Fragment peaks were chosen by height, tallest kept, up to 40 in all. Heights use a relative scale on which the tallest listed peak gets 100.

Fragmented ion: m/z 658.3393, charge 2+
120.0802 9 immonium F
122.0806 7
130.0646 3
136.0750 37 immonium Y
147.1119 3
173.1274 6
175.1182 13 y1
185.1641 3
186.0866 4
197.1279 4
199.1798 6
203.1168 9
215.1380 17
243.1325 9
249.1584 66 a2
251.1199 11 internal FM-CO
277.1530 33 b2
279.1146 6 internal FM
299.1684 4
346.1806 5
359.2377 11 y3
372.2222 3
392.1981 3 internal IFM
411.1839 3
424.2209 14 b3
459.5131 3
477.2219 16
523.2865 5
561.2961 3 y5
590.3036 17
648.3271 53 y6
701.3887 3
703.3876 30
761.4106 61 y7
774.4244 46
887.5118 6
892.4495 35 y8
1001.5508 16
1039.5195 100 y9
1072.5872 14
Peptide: YIFMLSSDIAR
Estimated confidence: confident
Calculated mass: 1314.6642 Da
Error: -0.1 ppm
Share of listed intensity explained: 65%
Bond coverage: 7 of 10
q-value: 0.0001
Order not shown by the fragments: Y1-I2, S7-D8, I9-A10

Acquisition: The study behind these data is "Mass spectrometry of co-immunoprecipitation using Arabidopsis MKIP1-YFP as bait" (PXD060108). Organism of origin: Arabidopsis thaliana. Conditions of this sample: strain: Col-0; extract: anti-YFP co-immunoprecipitate. Enzyme: trypsin. Mass spectrometer used: Q Exactive. Multiply charged fragments may be listed at their singly charged m/z, since the data were charge-deconvoluted.